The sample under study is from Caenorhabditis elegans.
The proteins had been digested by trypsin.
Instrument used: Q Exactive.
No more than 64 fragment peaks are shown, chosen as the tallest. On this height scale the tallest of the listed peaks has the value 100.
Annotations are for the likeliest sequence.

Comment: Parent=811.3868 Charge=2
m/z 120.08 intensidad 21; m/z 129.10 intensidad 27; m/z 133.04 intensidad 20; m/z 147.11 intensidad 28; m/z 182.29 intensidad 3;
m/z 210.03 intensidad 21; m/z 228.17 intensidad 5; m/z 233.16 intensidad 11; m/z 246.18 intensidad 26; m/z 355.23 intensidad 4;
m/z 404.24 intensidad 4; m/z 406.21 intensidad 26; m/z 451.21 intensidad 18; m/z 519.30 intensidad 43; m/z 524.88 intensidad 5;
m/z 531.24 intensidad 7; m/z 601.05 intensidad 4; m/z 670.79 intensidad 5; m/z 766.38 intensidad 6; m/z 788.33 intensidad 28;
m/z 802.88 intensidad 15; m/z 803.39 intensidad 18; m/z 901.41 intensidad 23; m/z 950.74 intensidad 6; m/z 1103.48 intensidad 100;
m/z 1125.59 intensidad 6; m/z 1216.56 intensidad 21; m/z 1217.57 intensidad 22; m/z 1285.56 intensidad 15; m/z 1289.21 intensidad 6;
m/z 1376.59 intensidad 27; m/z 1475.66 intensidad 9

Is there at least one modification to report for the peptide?
Yep: acetylation on the N-terminus and carbamidomethylation on C11.

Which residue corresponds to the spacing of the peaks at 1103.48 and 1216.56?
The residue mass of leucine or isoleucine (L/I) is 113.08, which matches the gap of 113.08.

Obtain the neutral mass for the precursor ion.
From (m/z − 1.00728) × 2 we get 1620.759 Da.

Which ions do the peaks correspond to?
147.11 y1 | 246.18 y2 | 406.21 y3 | 519.30 y4 | 531.24 b4 | 788.33 b6 | 901.41 b7 | 451.21 b7++ | 1103.48 b9 | 1216.56 b10 | 1376.59 b11 | 1475.66 b12 | 129.10 y1-H2O | 802.88 prec-NH3++ | 133.04 immonium C(cam) | 1217.57 b10 M+1

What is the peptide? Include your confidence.
[+42.0106]-SMNRQEISDLC[+57.0215]VK - very strong, 99%

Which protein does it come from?
Globin-like protein (glb-1, P30627), residues 2 to 14.

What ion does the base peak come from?
That's b9 at m/z 1103.48, in other words the first 9 residues (SMNRQEISD), charge 1+.